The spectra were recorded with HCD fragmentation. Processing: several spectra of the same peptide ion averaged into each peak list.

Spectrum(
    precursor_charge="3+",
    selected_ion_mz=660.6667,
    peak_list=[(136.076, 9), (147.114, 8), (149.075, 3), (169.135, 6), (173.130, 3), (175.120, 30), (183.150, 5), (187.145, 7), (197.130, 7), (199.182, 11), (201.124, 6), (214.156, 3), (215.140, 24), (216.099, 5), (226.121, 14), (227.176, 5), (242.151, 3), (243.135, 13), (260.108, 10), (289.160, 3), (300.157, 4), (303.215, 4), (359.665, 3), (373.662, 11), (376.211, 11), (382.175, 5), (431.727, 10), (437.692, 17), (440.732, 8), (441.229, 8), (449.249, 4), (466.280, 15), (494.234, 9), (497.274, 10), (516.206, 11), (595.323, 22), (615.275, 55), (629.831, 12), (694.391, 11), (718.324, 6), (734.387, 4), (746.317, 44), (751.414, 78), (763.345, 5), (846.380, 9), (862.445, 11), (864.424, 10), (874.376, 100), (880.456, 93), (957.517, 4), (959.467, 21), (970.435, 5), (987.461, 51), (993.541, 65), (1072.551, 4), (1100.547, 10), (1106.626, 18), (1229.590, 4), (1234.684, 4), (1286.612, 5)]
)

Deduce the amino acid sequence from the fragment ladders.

Precursor record: m/z 660.6667 | charge 3+ | neutral mass 1978.978 Da.

Starting from water plus a proton (19.018), the y series reads from the C-terminus:
y1 175.120: +156.102 = R
y2 303.215: +128.095 = K
y3 466.280: +163.065 = Y
y4 595.323: +129.043 = E
y5 694.391: +99.068 = V
y6 751.414: +57.023 = G
y7 880.456: +129.042 = E
y8 993.541: +113.085 = L/I
y9 1106.626: +113.085 = L/I
y10 1234.684: +128.058 = Q
How far from the last y ion to MH+? 745.30 = a gap, not read here

Beginning at a proton (1.007), read the b ions from the N-terminus:
b(n) 516.206: +515.199 = a gap, not read here
b(n) 615.275: +99.069 = V
b(n) 746.317: +131.042 = M
b(n) 874.376: +128.059 = Q
b(n) 987.461: +113.085 = L/I
b(n) 1100.547: +113.086 = L/I
b(n) 1229.590: +129.043 = E
b(n) 1286.612: +57.022 = G

Putting the steps together: [gap 515.199]VMQLLEGVEYKR. This is not a full sequence. Each L may be isoleucine.

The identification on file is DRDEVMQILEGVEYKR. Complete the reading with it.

The gap of 515.199 is DRDE, calculated 515.198.
Calculated mass 1978.978 Da; observed 1978.978 Da.

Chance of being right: 99%
Fragment annotation: 874.376 is b7, 880.456 is y7, 751.414 is y6, 993.541 is y8, 615.275 is b5, 987.461 is b8, 746.317 is b6, 175.120 is y1, 215.140 is internal LE-CO, 595.323 is y4, 959.467 is a8, 1106.626 is y9, 437.692 is b7²⁺, 466.280 is y3, 243.135 is internal LE, 862.445 is y7-H2O, 373.662 is b6²⁺, 516.206 is b4, 694.391 is y5, 199.182 is internal IL-CO, 376.211 is y6²⁺, 260.108 is internal MQ, 1100.547 is b9, 431.727 is y7-H2O²⁺, 497.274 is y8²⁺, 846.380 is a7, 494.234 is b8²⁺, 136.076 is Imm-Y, 441.229 is y7²⁺ 13C, 440.732 is y7²⁺, 718.324 is a6, 227.176 is internal IL, 1286.612 is b11, 970.435 is b8-NH3, 1229.590 is b10, 303.215 is y2, 300.157 is internal LEG, 1072.551 is a9, 734.387 is y6-NH3, 449.249 is y3-NH3, 1234.684 is y10, 289.160 is y4-H2O²⁺, 242.151 is internal QI, 214.156 is internal QI-CO